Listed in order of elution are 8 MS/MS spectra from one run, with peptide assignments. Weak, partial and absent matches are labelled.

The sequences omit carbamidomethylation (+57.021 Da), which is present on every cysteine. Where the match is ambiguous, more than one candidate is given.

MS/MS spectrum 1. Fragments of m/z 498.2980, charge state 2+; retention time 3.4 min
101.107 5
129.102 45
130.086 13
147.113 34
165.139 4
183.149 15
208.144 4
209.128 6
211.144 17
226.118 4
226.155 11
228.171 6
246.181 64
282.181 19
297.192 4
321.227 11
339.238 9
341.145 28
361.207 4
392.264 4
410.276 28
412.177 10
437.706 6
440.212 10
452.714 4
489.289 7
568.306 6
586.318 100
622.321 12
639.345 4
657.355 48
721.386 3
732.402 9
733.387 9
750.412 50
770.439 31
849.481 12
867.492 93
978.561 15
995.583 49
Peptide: KPLAPGADVK (0.75)
Peak annotations:
101.107 5 a1
129.102 45 y1-H2O
130.086 13 y1-NH3
147.113 34 y1
165.139 4 unassigned
183.149 15 PL-CO internal
208.144 4 b2-H2O
209.128 6 b2-NH3
211.144 17 PL internal
226.118 4 APG internal
226.155 11 b2
228.171 6 y2-H2O
246.181 64 y2
282.181 19 PLA internal
297.192 4 unassigned
321.227 11 b3-H2O
339.238 9 b3
341.145 28 PGAD internal
361.207 4 y3
392.264 4 b4-H2O
410.276 28 b4
412.177 10 unassigned
437.706 6 unassigned
440.212 10 PGADV internal
452.714 4 unassigned
489.289 7 prec-H2O++
568.306 6 y6-H2O
586.318 100 y6
622.321 12 unassigned
639.345 4 y7-H2O
657.355 48 y7
721.386 3 unassigned
732.402 9 b8-H2O
733.387 9 b8-NH3
750.412 50 b8
770.439 31 y8
849.481 12 b9
867.492 93 y9
978.561 15 unassigned
995.583 49 prec

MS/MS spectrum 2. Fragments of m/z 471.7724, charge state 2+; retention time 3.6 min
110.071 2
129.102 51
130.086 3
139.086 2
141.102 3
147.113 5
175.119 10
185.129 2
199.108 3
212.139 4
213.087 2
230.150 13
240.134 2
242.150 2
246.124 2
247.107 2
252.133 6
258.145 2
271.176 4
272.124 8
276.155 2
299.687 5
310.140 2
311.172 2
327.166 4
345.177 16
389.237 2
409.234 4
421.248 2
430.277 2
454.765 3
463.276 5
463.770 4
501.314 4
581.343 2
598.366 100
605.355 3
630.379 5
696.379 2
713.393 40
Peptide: TKDPAAALR (0.99)
Calculated mass: 941.5294 Da
Share of listed intensity explained: 64%
Peak annotations:
110.071 2 unassigned
129.102 51 unassigned
130.086 3 unassigned
139.086 2 unassigned
141.102 3 unassigned
147.113 5 unassigned
175.119 10 y1
185.129 2 AL internal
199.108 3 unassigned
212.139 4 b2-H2O
213.087 2 DP internal
230.150 13 b2
240.134 2 PAA internal
242.150 2 unassigned
246.124 2 unassigned
247.107 2 unassigned
252.133 6 unassigned
258.145 2 unassigned
271.176 4 y2-NH3
272.124 8 unassigned
276.155 2 unassigned
299.687 5 y6++
310.140 2 unassigned
311.172 2 PAAA internal
327.166 4 b3-H2O
345.177 16 b3
389.237 2 unassigned
409.234 4 unassigned
421.248 2 y8++
430.277 2 y4
454.765 3 unassigned
463.276 5 unassigned
463.770 4 unassigned
501.314 4 y5
581.343 2 y6-NH3
598.366 100 y6
605.355 3 unassigned
630.379 5 unassigned
696.379 2 unassigned
713.393 40 y7

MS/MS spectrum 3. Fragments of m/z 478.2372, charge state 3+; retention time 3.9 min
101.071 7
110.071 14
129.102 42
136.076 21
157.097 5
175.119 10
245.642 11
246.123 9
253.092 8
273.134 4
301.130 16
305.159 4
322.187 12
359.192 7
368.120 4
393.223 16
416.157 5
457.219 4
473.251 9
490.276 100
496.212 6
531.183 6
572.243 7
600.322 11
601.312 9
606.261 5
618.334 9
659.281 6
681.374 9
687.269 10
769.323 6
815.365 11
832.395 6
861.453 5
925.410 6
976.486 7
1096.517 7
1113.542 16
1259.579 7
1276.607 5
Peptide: GVYHDDKQPAFR (0.99)
Calculated mass: 1431.6895 Da
Share of listed intensity explained: 89%
Peak annotations:
101.071 7 Q immonium
110.071 14 H immonium
129.102 42 a2
136.076 21 Y immonium
157.097 5 b2
175.119 10 y1
245.642 11 y4++
246.123 9 unassigned
253.092 8 HD internal
273.134 4 YH-CO internal
301.130 16 YH internal
305.159 4 y2-NH3
322.187 12 y2
359.192 7 unassigned
368.120 4 HDD internal
393.223 16 y3
416.157 5 YHD internal
457.219 4 b4
473.251 9 y4-NH3
490.276 100 y4
496.212 6 HDDK internal
531.183 6 YHDD internal
572.243 7 b5
600.322 11 unassigned
601.312 9 y5-NH3
606.261 5 unassigned
618.334 9 y5
659.281 6 a6
681.374 9 unassigned
687.269 10 b6
769.323 6 unassigned
815.365 11 b7
832.395 6 unassigned
861.453 5 y7
925.410 6 b8-H2O
976.486 7 y8
1096.517 7 y9-NH3
1113.542 16 y9
1259.579 7 y10-NH3
1276.607 5 y10

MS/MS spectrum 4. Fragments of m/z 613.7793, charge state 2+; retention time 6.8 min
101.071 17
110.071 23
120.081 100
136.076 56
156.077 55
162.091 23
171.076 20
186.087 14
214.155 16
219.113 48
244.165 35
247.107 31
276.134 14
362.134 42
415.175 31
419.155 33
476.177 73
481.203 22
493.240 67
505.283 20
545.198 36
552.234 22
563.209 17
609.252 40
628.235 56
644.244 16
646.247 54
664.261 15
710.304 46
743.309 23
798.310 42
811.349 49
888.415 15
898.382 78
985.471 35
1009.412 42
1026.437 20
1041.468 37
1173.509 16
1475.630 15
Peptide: GQPYVCYDPK (0.60)
Peak annotations:
101.071 17 Q immonium
110.071 23 unassigned
120.081 100 unassigned
136.076 56 Y immonium
156.077 55 unassigned
162.091 23 unassigned
171.076 20 unassigned
186.087 14 b2
214.155 16 unassigned
219.113 48 unassigned
244.165 35 y2
247.107 31 unassigned
276.134 14 unassigned
362.134 42 unassigned
415.175 31 unassigned
419.155 33 unassigned
476.177 73 unassigned
481.203 22 unassigned
493.240 67 unassigned
505.283 20 unassigned
545.198 36 unassigned
552.234 22 unassigned
563.209 17 unassigned
609.252 40 unassigned
628.235 56 unassigned
644.244 16 unassigned
646.247 54 unassigned
664.261 15 unassigned
710.304 46 unassigned
743.309 23 unassigned
798.310 42 unassigned
811.349 49 unassigned
888.415 15 unassigned
898.382 78 unassigned
985.471 35 unassigned
1009.412 42 unassigned
1026.437 20 unassigned
1041.468 37 y8
1173.509 16 unassigned
1475.630 15 unassigned

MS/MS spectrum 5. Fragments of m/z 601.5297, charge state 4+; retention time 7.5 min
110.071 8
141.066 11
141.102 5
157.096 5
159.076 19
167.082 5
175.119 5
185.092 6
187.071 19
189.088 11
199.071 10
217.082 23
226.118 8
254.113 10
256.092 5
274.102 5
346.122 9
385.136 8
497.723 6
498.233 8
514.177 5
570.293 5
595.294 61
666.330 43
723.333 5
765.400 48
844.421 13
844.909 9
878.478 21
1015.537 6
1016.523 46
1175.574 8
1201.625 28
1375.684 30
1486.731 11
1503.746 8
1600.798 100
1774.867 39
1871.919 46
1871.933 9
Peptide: GESEEPSSPQSLCHLVAPGHER (0.99)
Calculated mass: 2402.0921 Da
Share of listed intensity explained: 80%
Peak annotations:
110.071 8 H immonium
141.066 11 unassigned
141.102 5 unassigned
157.096 5 PS-CO internal
159.076 19 a2
167.082 5 PS-H2O internal
175.119 5 y1
185.092 6 PS internal
187.071 19 b2
189.088 11 ES-CO internal
199.071 10 ES-H2O internal
217.082 23 ES internal
226.118 8 PQ internal
254.113 10 unassigned
256.092 5 b3-H2O
274.102 5 b3
346.122 9 ESE internal
385.136 8 b4-H2O
497.723 6 unassigned
498.233 8 unassigned
514.177 5 b5-H2O
570.293 5 unassigned
595.294 61 y5
666.330 43 y6
723.333 5 unassigned
765.400 48 y7
844.421 13 y15++
844.909 9 unassigned
878.478 21 y8
1015.537 6 y9
1016.523 46 unassigned
1175.574 8 y10
1201.625 28 unassigned
1375.684 30 y12
1486.731 11 y13-NH3
1503.746 8 y13
1600.798 100 y14
1774.867 39 y16
1871.919 46 y17
1871.933 9 unassigned

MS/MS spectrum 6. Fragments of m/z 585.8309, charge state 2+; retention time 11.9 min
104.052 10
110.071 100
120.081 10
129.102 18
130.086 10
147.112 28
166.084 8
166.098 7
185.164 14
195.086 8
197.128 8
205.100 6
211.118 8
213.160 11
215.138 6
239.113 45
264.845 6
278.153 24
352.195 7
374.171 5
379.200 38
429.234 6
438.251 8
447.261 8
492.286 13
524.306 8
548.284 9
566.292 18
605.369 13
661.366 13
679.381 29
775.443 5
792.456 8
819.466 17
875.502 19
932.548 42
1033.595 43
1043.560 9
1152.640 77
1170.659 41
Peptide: HTIVDILTMK (0.99)
Calculated mass: 1169.6478 Da
Share of listed intensity explained: 81%
Peak annotations:
104.052 10 M immonium
110.071 100 H immonium
120.081 10 unassigned
129.102 18 y1-H2O
130.086 10 y1-NH3
147.112 28 y1
166.084 8 unassigned
166.098 7 unassigned
185.164 14 IV-CO internal
195.086 8 unassigned
197.128 8 TI-H2O internal
205.100 6 unassigned
211.118 8 a2
213.160 11 IV internal
215.138 6 TI internal
239.113 45 b2
264.845 6 unassigned
278.153 24 y2
352.195 7 b3
374.171 5 unassigned
379.200 38 y3
429.234 6 TIVD internal
438.251 8 b8-H2O++
447.261 8 b8++
492.286 13 y4
524.306 8 unassigned
548.284 9 b5-H2O
566.292 18 b5
605.369 13 y5
661.366 13 b6-H2O
679.381 29 b6
775.443 5 unassigned
792.456 8 b7
819.466 17 y7
875.502 19 b8-H2O
932.548 42 y8
1033.595 43 y9
1043.560 9 unassigned
1152.640 77 unassigned
1170.659 41 prec

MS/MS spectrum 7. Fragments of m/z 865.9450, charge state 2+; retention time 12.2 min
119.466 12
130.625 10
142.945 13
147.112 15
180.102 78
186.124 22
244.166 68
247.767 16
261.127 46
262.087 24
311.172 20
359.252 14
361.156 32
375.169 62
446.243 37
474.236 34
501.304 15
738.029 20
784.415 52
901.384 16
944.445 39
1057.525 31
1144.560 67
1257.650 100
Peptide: LM[+15.9949]NVLSLCGPESGLPK (0.99)
Calculated mass: 1729.8743 Da
Share of listed intensity explained: 76%
Peak annotations:
119.466 12 unassigned
130.625 10 unassigned
142.945 13 unassigned
147.112 15 y1
180.102 78 unassigned
186.124 22 unassigned
244.166 68 y2
247.767 16 unassigned
261.127 46 b2
262.087 24 M[+15.9949]N internal
311.172 20 b3-CH4SO
359.252 14 unassigned
361.156 32 M[+15.9949]NV internal
375.169 62 b3
446.243 37 a4
474.236 34 b4
501.304 15 y5
738.029 20 unassigned
784.415 52 y8
901.384 16 unassigned
944.445 39 y9
1057.525 31 y10
1144.560 67 y11
1257.650 100 y12

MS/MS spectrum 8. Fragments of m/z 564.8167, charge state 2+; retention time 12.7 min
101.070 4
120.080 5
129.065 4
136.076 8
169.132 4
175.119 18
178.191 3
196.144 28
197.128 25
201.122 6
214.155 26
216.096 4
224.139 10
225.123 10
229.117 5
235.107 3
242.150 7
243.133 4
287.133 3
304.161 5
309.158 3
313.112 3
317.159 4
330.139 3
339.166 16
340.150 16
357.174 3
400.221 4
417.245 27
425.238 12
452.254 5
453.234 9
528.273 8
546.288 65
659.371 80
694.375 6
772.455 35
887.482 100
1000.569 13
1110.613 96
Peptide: QLDLLELER (0.99)
Calculated mass: 1127.6186 Da
Share of listed intensity explained: 70%
Peak annotations:
101.070 4 a1
120.080 5 unassigned
129.065 4 unassigned
136.076 8 unassigned
169.132 4 unassigned
175.119 18 y1
178.191 3 unassigned
196.144 28 unassigned
197.128 25 unassigned
201.122 6 LD-CO internal
214.155 26 a2
216.096 4 unassigned
224.139 10 b2-H2O
225.123 10 b2-NH3
229.117 5 LD internal
235.107 3 unassigned
242.150 7 b2
243.133 4 LE internal
287.133 3 y2-NH3
304.161 5 y2
309.158 3 unassigned
313.112 3 unassigned
317.159 4 unassigned
330.139 3 unassigned
339.166 16 b3-H2O
340.150 16 b3-NH3
357.174 3 b3
400.221 4 y3-NH3
417.245 27 y3
425.238 12 unassigned
452.254 5 b4-H2O
453.234 9 b4-NH3
528.273 8 y4-H2O
546.288 65 y4
659.371 80 y5
694.375 6 b6-H2O
772.455 35 y6
887.482 100 y7
1000.569 13 y8
1110.613 96 unassigned

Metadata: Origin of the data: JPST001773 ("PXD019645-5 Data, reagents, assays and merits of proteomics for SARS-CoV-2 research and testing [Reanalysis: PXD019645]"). Deep-scale proteomes of cell line models used in SARS-CoV-2 research (Calu-3, Caco-2, ACE2-transfected A549, Vero E6) and proteome changes upon viral infection of Vero E6 cells, reanalysed here. Cell lysate digested and fractionated offline (about 48 fractions); fractions analysed by LC-MS/MS on an Orbitrap Fusion Lumos, processed with MaxQuant. Enzymatic digestion was performed using trypsin. Acquired on Orbitrap Fusion Lumos.